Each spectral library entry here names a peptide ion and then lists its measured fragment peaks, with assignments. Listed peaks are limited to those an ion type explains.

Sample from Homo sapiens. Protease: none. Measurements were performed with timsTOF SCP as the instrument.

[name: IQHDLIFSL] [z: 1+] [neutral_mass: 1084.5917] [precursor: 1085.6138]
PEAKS
253.095 [6] HD internal
266.127 [2] QH internal
342.205 [4] DLI internal
366.181 [21] HDL internal
379.211 [19] b3
381.156 [5] QHD internal
466.246 [1] a4
477.211 [5] b4-NH3
479.262 [27] HDLI internal
494.238 [62] b4
579.325 [29] a5
589.308 [4] b5-H2O
590.297 [10] b5-NH3
607.320 [100] b5
692.412 [17] a6
702.396 [7] b6-H2O
703.388 [1] b6-NH3
720.406 [73] b6
826.449 [2] y7-H2O
839.483 [2] a7
844.460 [26] y7
850.442 [2] b7-NH3
867.480 [19] b7
936.495 [4] b8-H2O
954.510 [8] b8
972.523 [3] y8
Match confidence: confident

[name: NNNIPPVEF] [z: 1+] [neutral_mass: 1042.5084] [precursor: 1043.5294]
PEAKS
229.100 [3] b2
326.178 [2] PVE internal
343.141 [11] b3
423.225 [7] PPVE internal
428.231 [5] a4
456.221 [3] b4
491.253 [6] y4
553.277 [3] b5
588.306 [100] y5
732.374 [1] b7-NH3
749.390 [4] b7
Match confidence: confident

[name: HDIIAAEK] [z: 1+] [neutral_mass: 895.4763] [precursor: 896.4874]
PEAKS
338.182 [13] a3
366.181 [42] b3
413.241 [13] DIIA internal
418.231 [30] y4
451.270 [10] a4
479.265 [84] b4
522.306 [13] a5
531.314 [36] y5
550.303 [100] b5
593.340 [11] a6
621.337 [65] b6
644.400 [34] y6
722.385 [10] a7
742.394 [21] y7-NH3
750.381 [83] b7
759.418 [9] y7
878.477 [54] p-H2O
Match confidence: confident

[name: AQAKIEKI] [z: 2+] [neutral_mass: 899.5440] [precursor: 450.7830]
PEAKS
260.200 [1] y2
371.231 [1] y3-H2O
389.241 [2] y3
441.773 [2] p-H2O++
442.268 [5] p-NH3++
502.327 [3] y4
512.321 [3] b5
630.420 [4] y5
641.363 [7] b6
683.447 [2] y6-H2O
701.457 [18] y6
769.460 [6] b7
812.495 [5] y7-NH3
829.519 [4] y7
900.554 [100] p
Match confidence: confident

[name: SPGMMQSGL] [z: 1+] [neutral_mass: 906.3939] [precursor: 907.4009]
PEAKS
286.121 [6] PGM internal
373.159 [25] b4
386.207 [11] y4-H2O
404.212 [15] y4
417.168 [6] PGMM internal
476.203 [22] a5
486.182 [22] b5-H2O
504.198 [36] b5
535.259 [25] y5
545.217 [8] PGMMQ internal
604.267 [9] a6
614.249 [7] b6-H2O
632.256 [93] b6
691.294 [6] a7
701.279 [39] b7-H2O
719.281 [58] b7
723.319 [15] y7
758.291 [6] b8-H2O
776.318 [38] b8
820.373 [29] y8
890.391 [100] p-NH3
Match confidence: confident

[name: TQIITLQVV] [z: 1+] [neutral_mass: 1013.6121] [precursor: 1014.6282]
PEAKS
230.118 [7] b2
310.219 [5] IIT-H2O internal
328.220 [18] IIT internal
341.223 [6] LQV internal
343.200 [100] b3
345.211 [16] y3
442.268 [12] TLQV internal
456.284 [48] b4
539.319 [94] b5-H2O
557.331 [42] b5
642.415 [7] a6
652.400 [39] b6-H2O
670.418 [29] b6
780.456 [8] b7-H2O
798.474 [38] b7
879.536 [4] b8-H2O
880.519 [12] b8-NH3
897.549 [46] b8
Match confidence: confident